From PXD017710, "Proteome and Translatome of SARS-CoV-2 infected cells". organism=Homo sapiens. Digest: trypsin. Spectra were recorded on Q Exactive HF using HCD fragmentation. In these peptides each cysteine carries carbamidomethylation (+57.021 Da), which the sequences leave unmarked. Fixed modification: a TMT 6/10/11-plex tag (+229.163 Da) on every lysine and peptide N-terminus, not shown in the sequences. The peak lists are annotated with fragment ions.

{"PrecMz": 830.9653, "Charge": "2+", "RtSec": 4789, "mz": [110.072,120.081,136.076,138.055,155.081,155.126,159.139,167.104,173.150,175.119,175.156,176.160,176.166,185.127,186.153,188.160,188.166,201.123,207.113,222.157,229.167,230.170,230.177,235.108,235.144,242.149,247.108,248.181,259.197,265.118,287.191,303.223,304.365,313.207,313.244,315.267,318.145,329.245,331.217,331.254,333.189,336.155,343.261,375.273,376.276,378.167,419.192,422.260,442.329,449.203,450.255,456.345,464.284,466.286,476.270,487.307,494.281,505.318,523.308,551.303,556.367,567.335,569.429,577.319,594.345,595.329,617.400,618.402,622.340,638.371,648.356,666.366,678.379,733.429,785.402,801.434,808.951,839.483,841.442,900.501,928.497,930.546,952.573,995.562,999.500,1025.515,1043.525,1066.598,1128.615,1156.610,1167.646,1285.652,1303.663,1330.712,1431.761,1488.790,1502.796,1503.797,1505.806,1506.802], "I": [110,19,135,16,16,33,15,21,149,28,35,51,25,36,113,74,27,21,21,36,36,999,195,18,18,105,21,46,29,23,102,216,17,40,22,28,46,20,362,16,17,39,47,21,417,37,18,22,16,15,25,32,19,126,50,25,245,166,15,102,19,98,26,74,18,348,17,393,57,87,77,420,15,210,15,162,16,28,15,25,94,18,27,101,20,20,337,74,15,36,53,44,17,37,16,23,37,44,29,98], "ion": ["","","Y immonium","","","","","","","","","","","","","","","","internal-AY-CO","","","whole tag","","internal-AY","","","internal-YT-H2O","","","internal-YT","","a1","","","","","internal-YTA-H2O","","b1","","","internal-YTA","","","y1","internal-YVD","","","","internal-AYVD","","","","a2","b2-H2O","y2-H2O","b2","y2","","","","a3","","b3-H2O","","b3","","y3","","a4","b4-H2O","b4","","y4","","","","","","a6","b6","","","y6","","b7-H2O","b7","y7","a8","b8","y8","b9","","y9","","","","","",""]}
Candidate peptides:
1) TYTAYVDLEK (99%)
Elemental formula: C71[13C]8H123N13[15N]2O23
Error: +2.1 ppm
Protein match: Tyrosine--tRNA ligase, cytoplasmic (YARS1, P54577)
Protein positions: 288-297
Species: Homo sapiens
Neutral mass: 1659.916 Da